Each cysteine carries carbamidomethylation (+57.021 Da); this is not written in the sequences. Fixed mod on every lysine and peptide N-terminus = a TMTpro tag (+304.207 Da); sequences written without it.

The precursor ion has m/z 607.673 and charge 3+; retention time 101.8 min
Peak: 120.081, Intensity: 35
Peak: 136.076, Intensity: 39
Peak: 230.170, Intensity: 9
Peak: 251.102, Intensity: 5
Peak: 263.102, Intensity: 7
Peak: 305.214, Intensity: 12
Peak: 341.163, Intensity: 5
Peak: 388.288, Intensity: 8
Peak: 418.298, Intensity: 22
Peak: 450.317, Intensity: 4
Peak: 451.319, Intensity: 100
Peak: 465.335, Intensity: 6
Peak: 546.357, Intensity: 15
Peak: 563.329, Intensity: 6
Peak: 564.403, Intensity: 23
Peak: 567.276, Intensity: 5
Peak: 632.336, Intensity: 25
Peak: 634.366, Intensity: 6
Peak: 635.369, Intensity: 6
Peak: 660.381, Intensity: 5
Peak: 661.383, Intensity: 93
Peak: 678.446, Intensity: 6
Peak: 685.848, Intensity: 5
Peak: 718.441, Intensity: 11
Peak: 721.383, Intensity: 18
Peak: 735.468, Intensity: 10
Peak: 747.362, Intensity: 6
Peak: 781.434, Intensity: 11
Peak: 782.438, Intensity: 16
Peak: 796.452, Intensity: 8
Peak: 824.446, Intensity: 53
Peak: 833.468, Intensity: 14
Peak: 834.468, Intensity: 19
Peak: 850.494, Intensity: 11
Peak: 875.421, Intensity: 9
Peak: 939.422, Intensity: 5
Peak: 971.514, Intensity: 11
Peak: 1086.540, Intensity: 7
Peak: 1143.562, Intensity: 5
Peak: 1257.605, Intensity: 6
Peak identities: 451.319 is y1 +K, 564.403 is y2 +L, 678.446 is y3 +N, 735.468 is y4 +G, 850.494 is y5 +D, 418.298 is b1 +L, 546.357 is b2 +Q, 661.383 is b3 +D, 824.446 is b4 +Y, 971.514 is b5 +F, 1086.540 is b6 +D, 1143.562 is b7 +G, 1257.605 is b8 +N, 718.441 is y4-NH3, 833.468 is y5-NH3, 796.452 is a4, 263.102 is int FD, 120.081 is Imm-F, 136.076 is Imm-Y, 305.214 is intact tag
Proposed peptides: {"LQDYFDGNLK": "99%"}
Modifications: only the fixed ones
Formula: C71[13C]14H131N15[15N]4O24
Calculated mass: 1819.9965 Da

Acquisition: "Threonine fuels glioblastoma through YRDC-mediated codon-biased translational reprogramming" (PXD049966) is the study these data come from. Sample organism: Homo sapiens. Sample conditions: strain: GSC456; material: glioblastoma stem cells; health: glioblastoma; fraction: 04. The digest was prepared with trypsin. Spectra from Orbitrap Fusion Lumos, fragmentation method HCD.